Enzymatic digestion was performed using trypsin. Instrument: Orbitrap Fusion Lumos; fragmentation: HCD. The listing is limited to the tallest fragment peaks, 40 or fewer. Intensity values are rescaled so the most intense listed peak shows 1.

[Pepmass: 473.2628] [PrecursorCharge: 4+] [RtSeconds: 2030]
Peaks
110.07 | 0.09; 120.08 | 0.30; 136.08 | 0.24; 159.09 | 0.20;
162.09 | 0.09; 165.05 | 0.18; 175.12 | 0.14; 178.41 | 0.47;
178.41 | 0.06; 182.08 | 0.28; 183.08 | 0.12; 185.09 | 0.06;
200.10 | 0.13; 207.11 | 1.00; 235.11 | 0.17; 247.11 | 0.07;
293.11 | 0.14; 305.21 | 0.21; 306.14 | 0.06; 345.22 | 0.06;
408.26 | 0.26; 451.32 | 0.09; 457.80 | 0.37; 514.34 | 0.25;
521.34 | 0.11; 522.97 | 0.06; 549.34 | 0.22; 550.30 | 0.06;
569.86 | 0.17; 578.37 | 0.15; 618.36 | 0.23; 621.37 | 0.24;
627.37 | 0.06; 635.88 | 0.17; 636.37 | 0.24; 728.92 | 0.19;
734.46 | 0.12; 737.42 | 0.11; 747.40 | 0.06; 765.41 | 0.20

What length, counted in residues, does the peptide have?
Peptide length = 13 residues.

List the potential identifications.
SFAQWDQLVAHK[+304.2071]R, 0.99

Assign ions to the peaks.
Imm-H	110.07
Imm-F	120.08
Imm-W	159.09
y_1	175.12
int(AQ)	200.10
a_2	207.11
b_2	235.11
cleaved tag	305.21
b_3	306.14
y_4++	408.26
y_5++	457.80
y_6++	514.34
y_7-NH3++	569.86
y_7++	578.37
y_8-NH3++	627.37
y_8++	635.88
y_9++	728.92